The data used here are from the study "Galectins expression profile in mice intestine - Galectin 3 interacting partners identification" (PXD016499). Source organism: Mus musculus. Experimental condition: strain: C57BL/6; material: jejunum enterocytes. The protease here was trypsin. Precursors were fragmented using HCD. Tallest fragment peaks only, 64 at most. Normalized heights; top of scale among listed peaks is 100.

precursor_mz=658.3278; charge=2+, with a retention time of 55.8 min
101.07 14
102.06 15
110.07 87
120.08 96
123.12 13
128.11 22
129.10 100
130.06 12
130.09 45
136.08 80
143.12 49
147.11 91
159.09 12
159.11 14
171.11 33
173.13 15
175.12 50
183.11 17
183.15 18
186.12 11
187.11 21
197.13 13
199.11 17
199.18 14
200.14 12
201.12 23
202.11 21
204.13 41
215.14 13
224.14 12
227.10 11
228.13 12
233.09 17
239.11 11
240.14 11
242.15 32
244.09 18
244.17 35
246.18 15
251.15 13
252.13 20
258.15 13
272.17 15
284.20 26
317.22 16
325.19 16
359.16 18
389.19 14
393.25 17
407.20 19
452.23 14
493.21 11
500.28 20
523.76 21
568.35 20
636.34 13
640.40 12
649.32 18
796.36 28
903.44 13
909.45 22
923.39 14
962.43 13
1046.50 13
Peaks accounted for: [(147.11, "y1 +K"), (246.18, "y2 +V"), (393.25, "y3 +F"), (636.34, "y6 +GAD"), (796.36, "y7 +C[+57.0215]"), (909.45, "y8 +L"), (1046.50, "y9 +H"), (523.76, "y9^2"), (407.20, "b3 +[+42.0106]-LNH"), (129.10, "y1-H2O"), (130.09, "y1-NH3"), (252.13, "b2-H2O"), (389.19, "b3-H2O"), (128.11, "a1"), (242.15, "a2"), (649.32, "precursor-H2O^2"), (244.09, "internal-GAD"), (110.07, "H immonium"), (120.08, "F immonium")]
Leading candidate: [+42.0106]-LNHLC[+57.0215]GADFVK
Confidence: 0.70